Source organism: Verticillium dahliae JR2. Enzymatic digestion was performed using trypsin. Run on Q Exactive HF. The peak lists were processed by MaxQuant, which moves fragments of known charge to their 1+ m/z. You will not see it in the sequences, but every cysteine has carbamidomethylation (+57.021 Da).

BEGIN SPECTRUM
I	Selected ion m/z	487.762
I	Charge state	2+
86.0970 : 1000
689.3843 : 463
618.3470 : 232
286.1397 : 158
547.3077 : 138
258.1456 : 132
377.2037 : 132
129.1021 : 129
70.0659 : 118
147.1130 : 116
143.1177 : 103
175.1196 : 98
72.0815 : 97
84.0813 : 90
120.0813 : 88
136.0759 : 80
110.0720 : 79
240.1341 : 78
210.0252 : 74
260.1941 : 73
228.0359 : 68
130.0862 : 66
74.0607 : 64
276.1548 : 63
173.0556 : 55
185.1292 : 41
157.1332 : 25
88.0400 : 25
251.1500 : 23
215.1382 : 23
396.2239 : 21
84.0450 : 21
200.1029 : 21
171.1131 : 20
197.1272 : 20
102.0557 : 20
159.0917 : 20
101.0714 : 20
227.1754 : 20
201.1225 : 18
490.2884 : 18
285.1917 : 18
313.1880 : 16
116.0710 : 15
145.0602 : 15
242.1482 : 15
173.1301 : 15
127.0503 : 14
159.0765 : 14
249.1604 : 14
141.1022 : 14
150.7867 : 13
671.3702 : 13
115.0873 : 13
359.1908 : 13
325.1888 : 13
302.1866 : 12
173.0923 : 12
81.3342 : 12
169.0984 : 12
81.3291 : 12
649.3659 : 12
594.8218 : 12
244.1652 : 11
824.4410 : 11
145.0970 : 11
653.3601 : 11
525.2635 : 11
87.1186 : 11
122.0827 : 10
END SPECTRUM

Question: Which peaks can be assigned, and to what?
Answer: 74.0607 immonium T | 84.0450 immonium E-H2O | 84.0813 immonium K-NH3 | 86.0970 immonium L/I | 88.0400 a1 | 102.0557 immonium E | 129.1021 y1-H2O | 130.0862 y1-NH3 | 143.1177 GI-CO internal | 145.0602 a2 | 147.1130 y1 | 157.1332 IA-CO internal | 171.1131 GI internal | 173.0556 b2 | 185.1292 IA internal | 197.1272 LT-H2O internal | 200.1029 AAG internal | 215.1382 LT internal | 242.1482 GIA internal | 258.1456 a3 | 276.1548 y2 | 286.1397 b3 | 313.1880 GIAA internal | 359.1908 y3-H2O | 377.2037 y3 | 490.2884 y4 | 547.3077 y5 | 618.3470 y6 | 671.3702 y7-H2O | 689.3843 y7

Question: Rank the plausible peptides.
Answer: DGIAAGLTEK
Probability: 0.99
Lower-ranked matches: -

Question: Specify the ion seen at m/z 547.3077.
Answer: m/z 547.3077 = y5; the last 5 residues (GLTEK), charge 1+.

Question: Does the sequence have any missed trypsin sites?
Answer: Count: 0.

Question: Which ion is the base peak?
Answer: The peak at m/z 86.0970 is the ion immonium L/I, which here means the immonium ion of leucine or isoleucine.